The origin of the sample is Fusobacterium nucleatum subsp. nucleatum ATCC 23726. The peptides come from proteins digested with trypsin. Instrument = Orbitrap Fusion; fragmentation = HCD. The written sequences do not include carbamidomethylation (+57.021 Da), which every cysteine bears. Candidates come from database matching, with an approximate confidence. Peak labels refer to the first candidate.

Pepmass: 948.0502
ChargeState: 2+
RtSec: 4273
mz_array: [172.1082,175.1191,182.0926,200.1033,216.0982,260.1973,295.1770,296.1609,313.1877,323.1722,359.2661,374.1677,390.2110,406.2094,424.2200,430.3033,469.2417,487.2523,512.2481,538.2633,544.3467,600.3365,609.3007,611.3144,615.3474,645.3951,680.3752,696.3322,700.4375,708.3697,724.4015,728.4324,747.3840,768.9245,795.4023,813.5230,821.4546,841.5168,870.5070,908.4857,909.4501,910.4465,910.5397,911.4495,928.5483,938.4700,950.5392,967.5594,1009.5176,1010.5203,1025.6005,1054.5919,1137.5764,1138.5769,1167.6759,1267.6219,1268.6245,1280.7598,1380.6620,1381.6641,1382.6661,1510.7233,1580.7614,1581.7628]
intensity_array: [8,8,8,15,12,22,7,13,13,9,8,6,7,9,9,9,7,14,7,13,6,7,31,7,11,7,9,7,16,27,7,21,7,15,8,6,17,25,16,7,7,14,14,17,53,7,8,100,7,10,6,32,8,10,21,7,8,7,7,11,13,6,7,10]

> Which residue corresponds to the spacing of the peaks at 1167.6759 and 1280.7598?
A gap of 113.0839 fits leucine or isoleucine (L/I), residue mass 113.0841.

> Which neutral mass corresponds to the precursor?
1894.086 Da, from (m/z − 1.00728) × 2.

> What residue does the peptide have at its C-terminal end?
Lysine (K).

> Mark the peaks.
y2 +IK (260.1973); y3 +V (359.2661); y4 +A (430.3033); y5 +N (544.3467); y6 +T (645.3951); y9 +PGA (870.5070); y10 +P (967.5594); y11 +S (1054.5919); y12 +L (1167.6759); y13 +I (1280.7598); b6 (615.3474); b7 +I (728.4324); b8 +L (841.5168); b9 +S (928.5483); b10 +P (1025.6005); b16(2+) (768.9245); y10-NH3 (950.5392); b9-H2O (910.5397); b15-H2O(2+) (724.4015); a7 (700.4375); a8 (813.5230); internal SQ (216.0982); internal PPGA (323.1722); internal GTSQ (374.1677); internal PPGAT (424.2200); internal PGATNA (512.2481); internal PPGATN (538.2633)

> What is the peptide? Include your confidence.
KLGTSQILSPPGATNAVIK
Probability: 99%